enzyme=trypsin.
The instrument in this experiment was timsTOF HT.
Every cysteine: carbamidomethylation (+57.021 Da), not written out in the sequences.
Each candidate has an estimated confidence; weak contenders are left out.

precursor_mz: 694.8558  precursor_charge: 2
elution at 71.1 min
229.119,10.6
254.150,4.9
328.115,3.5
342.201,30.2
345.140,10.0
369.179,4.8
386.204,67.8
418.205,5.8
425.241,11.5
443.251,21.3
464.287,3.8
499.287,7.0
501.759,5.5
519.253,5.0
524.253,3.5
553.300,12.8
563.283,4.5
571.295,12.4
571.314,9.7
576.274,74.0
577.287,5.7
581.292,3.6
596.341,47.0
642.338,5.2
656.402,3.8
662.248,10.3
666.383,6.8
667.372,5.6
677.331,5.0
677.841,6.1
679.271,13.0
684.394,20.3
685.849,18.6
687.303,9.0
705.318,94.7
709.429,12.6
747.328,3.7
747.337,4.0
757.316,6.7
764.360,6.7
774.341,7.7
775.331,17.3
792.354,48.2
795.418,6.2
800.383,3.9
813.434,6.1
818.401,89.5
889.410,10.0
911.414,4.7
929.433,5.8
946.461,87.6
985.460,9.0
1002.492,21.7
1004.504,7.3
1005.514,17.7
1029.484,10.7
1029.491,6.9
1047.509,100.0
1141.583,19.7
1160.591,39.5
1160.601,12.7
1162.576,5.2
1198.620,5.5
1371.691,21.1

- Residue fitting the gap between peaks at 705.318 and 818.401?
  Delta = 113.083; match: leucine or isoleucine (L/I) (residue mass 113.084).

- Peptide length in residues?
  Peptide length = 12 residues.

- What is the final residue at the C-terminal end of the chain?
  R = arginine.

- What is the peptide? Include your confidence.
  - DLLTQLEGTENR, 99%

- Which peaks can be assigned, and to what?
  b2 at 229.119; b3 at 342.201; int. TEN at 345.140; y3 at 418.205; b4-H2O at 425.241; b4 at 443.251; y4 at 519.253; y9(2+) at 524.253; b5-H2O at 553.300; b5 at 571.314; y5 at 576.274; a6 at 656.402; b6-H2O at 666.383; b6-NH3 at 667.372; b6 at 684.394; precursor-H2O(2+) at 685.849; y6-H2O at 687.303; y6 at 705.318; y7-H2O at 800.383; b7 at 813.434; y7 at 818.401; y8-NH3 at 929.433; y8 at 946.461; y9-H2O at 1029.491; y9 at 1047.509; y10 at 1160.591

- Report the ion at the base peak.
  Assignment for m/z 1047.509: y9, i.e. the last 9 residues (TQLEGTENR), charge 1+.

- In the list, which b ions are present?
  b2, b3, b4, b5, b6 and b7.